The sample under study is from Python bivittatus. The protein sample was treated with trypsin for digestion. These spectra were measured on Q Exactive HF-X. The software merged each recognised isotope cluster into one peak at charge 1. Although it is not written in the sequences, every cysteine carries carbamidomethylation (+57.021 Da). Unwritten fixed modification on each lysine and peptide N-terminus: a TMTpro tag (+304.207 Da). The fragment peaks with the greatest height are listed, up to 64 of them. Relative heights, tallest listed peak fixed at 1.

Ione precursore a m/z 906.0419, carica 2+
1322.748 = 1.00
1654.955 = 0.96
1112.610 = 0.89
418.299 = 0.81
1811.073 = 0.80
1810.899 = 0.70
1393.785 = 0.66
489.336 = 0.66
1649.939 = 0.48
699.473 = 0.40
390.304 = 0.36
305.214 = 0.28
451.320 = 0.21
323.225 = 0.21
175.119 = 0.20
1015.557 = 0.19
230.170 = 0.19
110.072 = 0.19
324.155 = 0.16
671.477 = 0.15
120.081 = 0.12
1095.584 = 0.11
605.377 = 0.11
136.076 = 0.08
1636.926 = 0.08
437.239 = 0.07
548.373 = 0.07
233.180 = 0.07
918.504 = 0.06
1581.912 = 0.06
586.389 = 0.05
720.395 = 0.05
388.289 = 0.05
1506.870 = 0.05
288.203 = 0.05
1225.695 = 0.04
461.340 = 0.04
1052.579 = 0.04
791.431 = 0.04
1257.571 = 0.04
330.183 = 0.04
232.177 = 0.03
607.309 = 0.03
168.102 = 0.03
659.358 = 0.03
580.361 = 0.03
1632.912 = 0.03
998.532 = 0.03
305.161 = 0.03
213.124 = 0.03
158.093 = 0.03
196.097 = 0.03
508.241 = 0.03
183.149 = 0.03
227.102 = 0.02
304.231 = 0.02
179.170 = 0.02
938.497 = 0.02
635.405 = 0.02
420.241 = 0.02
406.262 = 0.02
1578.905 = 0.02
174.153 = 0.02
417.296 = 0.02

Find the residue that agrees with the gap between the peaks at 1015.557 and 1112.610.
The match is proline (P): gap 97.053, residue mass 97.053.

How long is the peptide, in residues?
A total of 14 residues.

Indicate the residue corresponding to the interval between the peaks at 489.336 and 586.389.
Gap of 97.053 observed, consistent with residue mass 97.053 for proline (P).

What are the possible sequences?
{"IAPLPPPSQ(deam)VLAFR": "fairly high"}

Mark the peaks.
175.119: y1 | 605.377: y5 | 918.504: y8 | 1015.557: y9 | 1112.610: y10 | 1225.695: y11 | 1322.748: y12 | 1393.785: y13 | 418.299: b1 | 489.336: b2 | 586.389: b3 | 699.473: b4 | 158.093: y1-NH3 | 305.161: y2-NH3 | 998.532: y9-NH3 | 1095.584: y10-NH3 | 390.304: a1 | 461.340: a2 | 671.477: a4 | 1811.073: p | 508.241: internal PPPSQ(deam) | 607.309: internal PPPSQ(deam)V | 120.081: imm. F | 305.214: cleaved tag

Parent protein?
Myomesin-3 (MYOM3, A0A9F2N3M7), residues 581 to 594.

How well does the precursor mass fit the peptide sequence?
The calculated m/z comes out at 906.0411, for an error of +0.8 ppm.

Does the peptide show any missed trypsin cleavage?
The peptide contains none.

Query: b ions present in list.
b1, b2, b3 and b4.